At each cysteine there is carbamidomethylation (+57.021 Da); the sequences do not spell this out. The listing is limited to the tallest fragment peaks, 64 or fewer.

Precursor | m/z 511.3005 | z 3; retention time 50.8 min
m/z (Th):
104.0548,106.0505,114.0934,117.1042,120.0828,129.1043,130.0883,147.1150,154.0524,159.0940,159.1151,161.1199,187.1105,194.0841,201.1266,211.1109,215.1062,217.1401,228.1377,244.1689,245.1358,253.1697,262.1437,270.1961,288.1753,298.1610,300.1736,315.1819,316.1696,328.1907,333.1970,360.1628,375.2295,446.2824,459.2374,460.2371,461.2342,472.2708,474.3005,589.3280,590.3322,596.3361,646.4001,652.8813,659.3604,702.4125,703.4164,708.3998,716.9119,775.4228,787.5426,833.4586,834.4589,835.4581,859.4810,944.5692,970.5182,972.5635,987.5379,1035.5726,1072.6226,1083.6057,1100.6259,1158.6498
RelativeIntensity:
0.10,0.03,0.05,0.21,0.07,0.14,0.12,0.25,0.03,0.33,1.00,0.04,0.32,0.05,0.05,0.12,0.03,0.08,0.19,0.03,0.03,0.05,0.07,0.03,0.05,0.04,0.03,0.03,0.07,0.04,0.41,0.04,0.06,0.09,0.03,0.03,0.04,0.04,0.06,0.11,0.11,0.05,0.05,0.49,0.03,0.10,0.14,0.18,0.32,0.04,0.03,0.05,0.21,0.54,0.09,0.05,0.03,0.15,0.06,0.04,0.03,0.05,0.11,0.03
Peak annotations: y1 +K = 147.1150, y2 +W = 333.1970, y3 +I = 446.2824, y5 +SI = 646.4001, y8 +PYE = 1035.5726, y9++ +R = 596.3361, y10++ +L = 652.8813, y11++ +Q = 716.9119, b2 +VQ = 228.1377, y1-H2O = 129.1043, y1-NH3 = 130.0883, y2-NH3 = 316.1696, y11-NH3++ = 708.3998, b2-NH3 = 211.1109, imm(W) = 159.0940
Likeliest peptide: VQLRPYESIIWK
P(correct): 0.99
Mods: none
Calculated monoisotopic mass: 1530.8558 Da
Mass error: +15.5 ppm
Backbone bonds with an ion: 8 of 11
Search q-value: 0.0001
From protein: Alpha,alpha-phosphotrehalase (treC, A0A1D2LT62)
Position in protein: 540-551
Organism: Brochothrix thermosphacta
Observed mass: 1530.880 Da
Residues the ladder does not order: P5-E7, S8-I9

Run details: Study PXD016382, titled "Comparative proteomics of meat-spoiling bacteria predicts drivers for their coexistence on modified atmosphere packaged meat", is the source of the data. Sample conditions: material: bacterial cells; medium: meat simulation medium; time: exponential growth phase. The peptides result from digestion with trypsin. Spectra from Q Exactive HF-X, fragmentation method HCD.